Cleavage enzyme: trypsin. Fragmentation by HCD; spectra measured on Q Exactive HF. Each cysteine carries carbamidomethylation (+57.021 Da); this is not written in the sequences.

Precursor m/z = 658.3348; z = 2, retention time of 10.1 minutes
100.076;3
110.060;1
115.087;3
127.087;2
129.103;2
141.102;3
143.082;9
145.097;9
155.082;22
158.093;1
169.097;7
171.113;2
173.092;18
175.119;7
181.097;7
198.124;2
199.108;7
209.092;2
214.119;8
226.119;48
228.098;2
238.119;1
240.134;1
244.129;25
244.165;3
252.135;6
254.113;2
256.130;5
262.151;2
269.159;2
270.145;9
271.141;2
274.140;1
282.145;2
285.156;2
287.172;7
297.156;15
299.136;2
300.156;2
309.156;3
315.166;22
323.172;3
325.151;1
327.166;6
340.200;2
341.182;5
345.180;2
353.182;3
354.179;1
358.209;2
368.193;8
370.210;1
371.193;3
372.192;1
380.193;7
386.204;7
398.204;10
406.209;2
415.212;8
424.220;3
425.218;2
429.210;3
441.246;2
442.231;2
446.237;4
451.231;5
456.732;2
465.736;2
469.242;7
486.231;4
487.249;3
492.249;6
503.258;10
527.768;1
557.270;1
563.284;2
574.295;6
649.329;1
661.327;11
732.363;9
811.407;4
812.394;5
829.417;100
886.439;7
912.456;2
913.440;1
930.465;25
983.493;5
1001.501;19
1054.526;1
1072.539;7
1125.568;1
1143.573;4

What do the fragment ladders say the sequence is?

In neutral form, the 2+ precursor at m/z 658.3348 has a mass of 1314.655 Da.

Take water plus a proton (19.018) as the start and read the y series from the C-terminus:
y1 175.119: +156.101 = R
y2 262.151: +87.032 = S
y4 446.237: +184.086 = a gap that fits P + S (order open)
y5 503.258: +57.021 = G
y6 574.295: +71.037 = A
y7 661.327: +87.032 = S
y8 732.363: +71.036 = A
y9 829.417: +97.054 = P
y10 930.465: +101.048 = T
y11 1001.501: +71.036 = A
y12 1072.539: +71.038 = A
y13 1143.573: +71.034 = A
From the end of the y ladder to the whole peptide (MH+): 172.09 = a gap that fits A + T (order open)

b series, read from the N-terminus, beginning at a proton (1.007):
b2 173.092: +172.085 = a gap that fits A + T (order open)
b3 244.129: +71.037 = A
b4 315.166: +71.037 = A
b5 386.204: +71.038 = A
b6 487.249: +101.045 = T
b? 1054.526: +567.277 = a gap of unknown composition
Step from the final b ion to the whole peptide (MH+ - H2O): 243.13 = a gap that fits D + K, or R + S (order open)

Putting the steps together: (172.085 Da)AAATPASAG(184.086 Da)SR. This is not a full sequence.

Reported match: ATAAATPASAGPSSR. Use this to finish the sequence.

- AT: calculated 172.085, observed 172.085
- PS: calculated 184.085, observed 184.086
The whole peptide comes to 1314.653 Da, against 1314.655 measured.

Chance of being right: 0.99
Matched peaks:
- y1, 175.119
- y2, 262.151
- y4, 446.237
- y5, 503.258
- y6, 574.295
- y7, 661.327
- y8, 732.363
- y9, 829.417
- y9^2+, 415.212
- y10, 930.465
- y10^2+, 465.736
- y11, 1001.501
- y12, 1072.539
- y13, 1143.573
- b2, 173.092
- b3, 244.129
- b4, 315.166
- b5, 386.204
- b6, 487.249
- b13, 1054.526
- y1-17, 158.093
- y4-17, 429.210
- y5-17, 486.231
- y6-17, 557.270
- y9-18, 811.407
- y9-17, 812.394
- y9-18^2+, 406.209
- y10-18, 912.456
- y10-17, 913.440
- y10-18^2+, 456.732
- y11-18, 983.493
- y11-18^2+, 492.249
- y12-18^2+, 527.768
- y13-18, 1125.568
- y13-18^2+, 563.284
- b2-18, 155.082
- b3-18, 226.119
- b4-18, 297.156
- b5-18, 368.193
- b6-18, 469.242
- a2, 145.097
- a4, 287.172
- a5, 358.209
- prec-18^2+, 649.329
- internal-AA-28, 115.087
- internal-PA-28, 141.102
- internal-AA, 143.082
- internal-PA, 169.097
- internal-TP-28, 171.113
- internal-TP-18, 181.097
- internal-TP, 199.108
- internal-AAA, 214.119
- internal-PAS-18, 238.119
- internal-ATP-18, 252.135
- internal-PAS, 256.130
- internal-ATP, 270.145
- internal-PASA, 327.166
- internal-AATP, 341.182